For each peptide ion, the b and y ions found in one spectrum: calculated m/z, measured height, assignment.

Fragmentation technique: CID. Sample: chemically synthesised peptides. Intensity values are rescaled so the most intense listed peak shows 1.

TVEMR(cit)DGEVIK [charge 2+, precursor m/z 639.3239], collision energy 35
BEGIN PEAKS
618.292 (1.00) b5
660.356 (0.86) y6
1077.525 (0.56) y9
539.266 (0.53) y9(2+)
948.482 (0.30) y8
817.441 (0.25) y7
488.308 (0.20) y4
1131.535 (0.20) b10
461.206 (0.19) b4
201.123 (0.17) b2
330.166 (0.14) b3
545.329 (0.14) y5
260.197 (0.13) y2
1018.451 (0.12) b9
359.265 (0.10) y3
733.319 (0.08) b6
790.340 (0.08) b7
566.271 (0.05) b10(2+)
919.383 (0.05) b8
409.224 (0.04) y7(2+)
330.682 (0.03) y6(2+)
474.745 (0.03) y8(2+)
588.800 (0.03) y10(2+)
367.163 (0.02) b6(2+)
309.649 (0.01) b5(2+)
509.729 (0.01) b9(2+)
END PEAKS

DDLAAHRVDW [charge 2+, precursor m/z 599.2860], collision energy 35
BEGIN PEAKS
497.241 (1.00) b9(2+)
783.390 (0.57) y6
484.259 (0.54) y8(2+)
712.353 (0.47) y5
854.427 (0.29) y7
541.773 (0.26) y9(2+)
575.294 (0.22) y4
427.717 (0.21) y7(2+)
344.145 (0.20) b3
392.198 (0.15) y6(2+)
415.182 (0.14) b4
486.219 (0.14) b5
878.448 (0.13) b8
439.728 (0.11) b8(2+)
779.379 (0.11) b7
623.278 (0.10) b6
390.193 (0.09) b7(2+)
320.124 (0.08) y2
356.680 (0.07) y5(2+)
231.061 (0.04) b2
993.475 (0.04) b9
205.097 (0.03) y1
419.193 (0.02) y3
967.511 (0.02) y8
312.143 (0.01) b6(2+)
END PEAKS

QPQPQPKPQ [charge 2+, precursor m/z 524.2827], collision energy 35
BEGIN PEAKS
469.277 (1.00) y4
694.388 (0.60) y6
244.129 (0.35) y2
347.698 (0.26) y6(2+)
402.722 (0.16) b7(2+)
354.177 (0.15) b3
451.230 (0.15) b4
226.119 (0.13) b2
411.727 (0.12) y7(2+)
372.224 (0.08) y3
901.489 (0.06) b8
579.289 (0.05) b5
822.447 (0.04) y7
460.253 (0.03) y8(2+)
804.436 (0.03) b7
597.336 (0.02) y5
676.341 (0.02) b6
END PEAKS

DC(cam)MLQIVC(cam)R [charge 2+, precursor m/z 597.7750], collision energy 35
BEGIN PEAKS
675.361 (1.00) y5
434.218 (0.83) y3
547.302 (0.74) y4
335.150 (0.65) y2
788.445 (0.56) y6
520.189 (0.54) b4
407.105 (0.51) b3
761.332 (0.47) b6
919.485 (0.43) y7
860.400 (0.36) b7
276.065 (0.33) b2
648.248 (0.24) b5
1020.431 (0.16) b8
540.262 (0.12) y8(2+)
175.119 (0.05) y1
460.246 (0.04) y7(2+)
END PEAKS